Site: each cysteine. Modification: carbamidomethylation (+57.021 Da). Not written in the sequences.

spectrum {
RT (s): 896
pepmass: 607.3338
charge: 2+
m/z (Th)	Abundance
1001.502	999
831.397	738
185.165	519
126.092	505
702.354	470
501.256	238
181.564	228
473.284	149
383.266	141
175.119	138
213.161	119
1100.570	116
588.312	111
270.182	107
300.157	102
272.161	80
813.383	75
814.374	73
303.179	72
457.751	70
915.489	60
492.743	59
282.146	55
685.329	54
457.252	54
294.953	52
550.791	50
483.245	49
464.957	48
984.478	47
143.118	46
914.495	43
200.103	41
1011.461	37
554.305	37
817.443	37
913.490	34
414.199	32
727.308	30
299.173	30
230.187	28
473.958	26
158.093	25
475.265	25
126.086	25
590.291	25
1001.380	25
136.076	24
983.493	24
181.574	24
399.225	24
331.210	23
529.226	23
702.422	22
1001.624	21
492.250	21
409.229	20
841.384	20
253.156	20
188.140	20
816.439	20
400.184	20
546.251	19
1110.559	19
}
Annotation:
- 126.092: immonium K(ac)-NH3
- 143.118: immonium K(ac)
- 158.093: y1-NH3+
- 175.119: y1+
- 185.165: a2+
- 213.161: b2+
- 270.182: int. VK[+42.0106]
- 272.161: int. K[+42.0106]E-CO
- 282.146: int. K[+42.0106]E-H2O
- 299.173: int. K[+42.0106]Q
- 300.157: int. K[+42.0106]E
- 303.179: y2+
- 383.266: b3+
- 399.225: int. VK[+42.0106]E
- 400.184: int. NDK[+42.0106]
- 414.199: int. K[+42.0106]EN
- 473.284: y3+
- 492.250: y7-H2O++
- 492.743: y7-NH3++
- 501.256: y7++
- 529.226: int. K[+42.0106]END
- 550.791: y8++
- 588.312: y4+
- 685.329: y5-NH3+
- 702.354: y5+
- 813.383: y6-H2O+
- 814.374: y6-NH3+
- 831.397: y6+
- 983.493: y7-H2O+
- 984.478: y7-NH3+
- 1001.502: y7+
- 1100.570: y8+
Best candidate: IVK[+42.0106]ENDK[+42.0106]QR, 90%
Modifications: acetylation on K3 and acetylation on K7 | Molecular formula: C51H88N16O18 | Calculated monoisotopic mass: 1212.6463 Da | Precursor mass error: +5.6 ppm | Matched intensity: 81% | Cleavages seen: 8 of 8 | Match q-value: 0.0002 | Organism: Saccharomyces cerevisiae | Precursor neutral mass: 1212.653 Da | Order taken from the database: none

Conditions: Sampled organism(s): Saccharomyces cerevisiae. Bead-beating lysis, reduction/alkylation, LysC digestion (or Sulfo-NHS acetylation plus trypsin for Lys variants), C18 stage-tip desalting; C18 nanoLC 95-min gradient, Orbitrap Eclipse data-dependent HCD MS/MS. Sample conditions: material: cells; medium: medium lacking leucine and uracil. Proteolysis: trypsin. Instrument: Orbitrap Eclipse (fragmentation by HCD).